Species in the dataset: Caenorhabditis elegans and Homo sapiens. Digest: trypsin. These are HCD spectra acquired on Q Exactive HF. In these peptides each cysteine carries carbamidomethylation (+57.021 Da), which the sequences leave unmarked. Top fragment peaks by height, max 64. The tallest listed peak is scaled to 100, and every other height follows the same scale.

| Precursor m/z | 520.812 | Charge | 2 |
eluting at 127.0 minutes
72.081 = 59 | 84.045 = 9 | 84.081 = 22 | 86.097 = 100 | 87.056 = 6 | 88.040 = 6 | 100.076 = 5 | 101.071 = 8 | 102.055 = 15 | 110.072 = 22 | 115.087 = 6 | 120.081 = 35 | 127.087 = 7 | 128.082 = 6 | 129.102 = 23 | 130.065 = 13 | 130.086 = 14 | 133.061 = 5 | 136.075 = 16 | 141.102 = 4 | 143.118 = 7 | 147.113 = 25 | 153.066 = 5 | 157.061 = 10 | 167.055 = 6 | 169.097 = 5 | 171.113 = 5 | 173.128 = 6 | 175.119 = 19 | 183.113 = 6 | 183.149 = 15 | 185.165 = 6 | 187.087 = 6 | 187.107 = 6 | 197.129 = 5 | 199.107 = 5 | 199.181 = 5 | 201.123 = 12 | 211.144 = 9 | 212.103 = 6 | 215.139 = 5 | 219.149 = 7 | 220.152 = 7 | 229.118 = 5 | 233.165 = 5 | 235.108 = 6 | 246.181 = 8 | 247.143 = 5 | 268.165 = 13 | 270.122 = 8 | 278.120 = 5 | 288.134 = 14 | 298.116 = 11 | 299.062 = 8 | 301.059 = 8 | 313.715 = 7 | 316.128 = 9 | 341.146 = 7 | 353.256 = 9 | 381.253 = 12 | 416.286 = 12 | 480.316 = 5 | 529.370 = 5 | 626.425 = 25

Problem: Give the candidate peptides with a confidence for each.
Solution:
* EWVPIGIVK [99%]

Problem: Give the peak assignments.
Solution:
| m/z | ion |
|---|---|
| 72.081 | imm(V) |
| 84.045 | imm(E-H2O) |
| 84.081 | imm(K-NH3) |
| 86.097 | imm(L/I) |
| 102.055 | a1 |
| 129.102 | y1-H2O |
| 130.086 | y1-NH3 |
| 143.118 | IG-CO internal |
| 147.113 | y1 |
| 171.113 | IG internal |
| 183.149 | PI-CO internal |
| 197.129 | VP internal |
| 211.144 | PI internal |
| 246.181 | y2 |
| 268.165 | PIG internal |
| 288.134 | a2 |
| 298.116 | b2-H2O |
| 313.715 | y6^2+ |
| 316.128 | b2 |
| 416.286 | y4 |
| 480.316 | PIGIV internal |
| 529.370 | y5 |
| 626.425 | y6 |

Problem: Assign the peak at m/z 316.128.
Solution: For m/z 316.128, the assignment is b2: the first 2 residues (EW), charge 1+.

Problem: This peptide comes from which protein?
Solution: MOSC domain-containing protein (CELE_F53E10.1, P91321, Caenorhabditis elegans), residues 38 to 46.

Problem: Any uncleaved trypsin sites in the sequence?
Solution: It has none.